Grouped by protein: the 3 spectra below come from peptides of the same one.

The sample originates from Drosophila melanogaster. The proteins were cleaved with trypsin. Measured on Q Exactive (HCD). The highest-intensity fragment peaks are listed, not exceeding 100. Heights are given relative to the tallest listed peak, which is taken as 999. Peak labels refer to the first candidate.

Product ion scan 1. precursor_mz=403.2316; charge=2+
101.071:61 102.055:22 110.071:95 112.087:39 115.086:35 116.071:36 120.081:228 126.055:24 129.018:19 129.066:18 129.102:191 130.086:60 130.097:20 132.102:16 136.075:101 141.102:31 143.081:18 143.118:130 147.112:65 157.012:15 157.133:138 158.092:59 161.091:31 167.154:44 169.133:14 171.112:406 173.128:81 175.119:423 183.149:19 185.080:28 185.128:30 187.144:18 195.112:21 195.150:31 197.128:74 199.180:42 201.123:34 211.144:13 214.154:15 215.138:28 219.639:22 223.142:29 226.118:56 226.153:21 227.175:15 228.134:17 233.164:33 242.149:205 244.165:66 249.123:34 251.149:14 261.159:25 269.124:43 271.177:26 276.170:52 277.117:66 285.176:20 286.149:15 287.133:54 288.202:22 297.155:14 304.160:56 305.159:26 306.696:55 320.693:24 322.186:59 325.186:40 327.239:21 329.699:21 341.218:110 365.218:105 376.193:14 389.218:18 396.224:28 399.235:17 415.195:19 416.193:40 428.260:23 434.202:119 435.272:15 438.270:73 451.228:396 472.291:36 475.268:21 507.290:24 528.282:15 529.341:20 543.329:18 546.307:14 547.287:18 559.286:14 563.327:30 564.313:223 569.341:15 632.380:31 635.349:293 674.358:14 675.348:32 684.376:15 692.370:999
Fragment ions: int. GA-28 (101.071); immonium E (102.055); immonium R-17 (112.087); immonium F (120.081); int. GA (129.066); a2 (143.118); int. AI-28 (157.133); y1-17 (158.092); b2 (171.112); y1 (175.119); int. AI (185.128); a3 (214.154); int. IF-28 (233.164); b3 (242.149); int. FE-28 (249.123); int. IF (261.159); int. FE (277.117); y2-18 (286.149); y2-17 (287.133); y2 (304.160); int. GAIF (389.218); y3-17 (434.202); y3 (451.228); y4-18 (546.307); y4-17 (547.287); y4 (564.313); y5 (635.349); y6-18 (674.358); y6-17 (675.348); y6 (692.370)
Possible peptides: {"LGAIFER": "very high, 99%"}

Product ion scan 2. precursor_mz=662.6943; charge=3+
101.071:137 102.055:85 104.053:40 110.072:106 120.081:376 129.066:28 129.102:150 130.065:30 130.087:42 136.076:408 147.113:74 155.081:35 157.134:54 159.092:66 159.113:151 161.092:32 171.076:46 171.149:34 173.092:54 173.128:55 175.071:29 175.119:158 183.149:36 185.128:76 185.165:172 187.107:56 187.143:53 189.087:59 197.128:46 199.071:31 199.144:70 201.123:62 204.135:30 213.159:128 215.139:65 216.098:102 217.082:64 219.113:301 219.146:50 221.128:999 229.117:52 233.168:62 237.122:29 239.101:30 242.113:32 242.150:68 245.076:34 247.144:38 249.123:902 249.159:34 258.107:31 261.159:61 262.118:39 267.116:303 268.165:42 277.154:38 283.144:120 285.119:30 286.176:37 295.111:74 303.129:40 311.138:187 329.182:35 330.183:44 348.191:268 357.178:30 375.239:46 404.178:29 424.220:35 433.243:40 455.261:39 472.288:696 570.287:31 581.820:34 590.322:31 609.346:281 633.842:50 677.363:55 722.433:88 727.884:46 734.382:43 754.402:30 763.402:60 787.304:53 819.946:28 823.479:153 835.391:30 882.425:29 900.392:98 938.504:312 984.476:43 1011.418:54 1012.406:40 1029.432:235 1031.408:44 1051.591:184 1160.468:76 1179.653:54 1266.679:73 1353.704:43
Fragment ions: immonium Q (101.071); immonium H (110.072); immonium F (120.081); int. AT-18 (155.081); int. LA-28 (157.134); int. TS-28 (161.092); int. TS-18 (171.076); int. AT (173.092); int. SI-28 (173.128); int. SS (175.071); y1 (175.119); int. LA (185.128); int. VL-28 (185.165); int. TL-28 (187.143); int. TS (189.087); int. TL-18 (197.128); int. DT-18 (199.071); int. SI (201.123); int. VL (213.159); int. TL (215.139); int. SQ (216.098); int. DT (217.082); a2 (221.128); int. ID (229.117); int. QI (242.150); int. FV (247.144); b2 (249.123); int. LAT-18 (268.165); int. SSQ-18 (285.119); int. LAT (286.176); int. SSQ (303.129); int. SQI (329.182); b3-18 (330.183); b3 (348.191); int. QID (357.178); y3 (375.239); int. TSSQ (404.178); y4-17 (455.261); y4 (472.288); y10-17^2+ (581.820); y10^2+ (590.322); y5 (609.346); y11^2+ (633.842); y12^2+ (677.363); y6 (722.433); y13^2+ (727.884); y14-18^2+ (754.402); y14^2+ (763.402); y15^2+ (819.946); y7 (823.479); y8 (938.504); y9 (1051.591); y10 (1179.653); y11 (1266.679); y12 (1353.704)
Possible peptides: {"TFVLATSSQIDTLHPSIR": "very high, 99%"}

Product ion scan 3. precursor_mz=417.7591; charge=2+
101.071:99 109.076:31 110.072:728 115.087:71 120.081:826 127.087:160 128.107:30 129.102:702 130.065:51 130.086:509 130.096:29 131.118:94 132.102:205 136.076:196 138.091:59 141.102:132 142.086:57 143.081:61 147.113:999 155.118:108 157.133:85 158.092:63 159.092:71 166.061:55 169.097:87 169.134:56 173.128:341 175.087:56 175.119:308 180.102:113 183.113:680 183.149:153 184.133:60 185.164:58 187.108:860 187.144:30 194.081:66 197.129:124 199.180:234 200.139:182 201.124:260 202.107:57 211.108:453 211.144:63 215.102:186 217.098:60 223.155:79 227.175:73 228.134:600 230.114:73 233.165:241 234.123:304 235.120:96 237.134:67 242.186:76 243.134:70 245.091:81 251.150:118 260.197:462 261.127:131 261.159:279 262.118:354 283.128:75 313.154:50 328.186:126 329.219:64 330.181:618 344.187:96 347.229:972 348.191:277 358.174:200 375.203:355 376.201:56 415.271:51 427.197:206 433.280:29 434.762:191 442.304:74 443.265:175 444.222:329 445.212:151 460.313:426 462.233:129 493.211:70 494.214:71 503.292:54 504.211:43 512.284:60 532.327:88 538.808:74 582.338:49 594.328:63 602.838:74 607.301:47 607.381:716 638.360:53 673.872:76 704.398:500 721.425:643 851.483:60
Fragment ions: immonium F (120.081); y1-18 (129.102); y1-17 (130.086); y1 (147.113); a2 (200.139); b2-17 (211.108); b2 (228.134); y2-18 (242.186); y2 (260.197); y3-18 (329.219); int. FLS-18 (330.181); y3 (347.229); int. FLS (348.191); b3-17 (358.174); b3 (375.203); y4-18 (442.304); y4 (460.313); int. NFLS (462.233); y5 (607.381); y6-17 (704.398); y6 (721.425)
Possible peptides: {"LNFLSIK": "very high, 99%"}

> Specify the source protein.
LD25466p (Dmel\CG5776, Q9VK63).

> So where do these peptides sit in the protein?
LGAIFER (358-364), TFVLATSSQIDTLHPSIR (418-435), LNFLSIK (595-601).

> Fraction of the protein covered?
The covered part amounts to 32 of 799 residues (4%).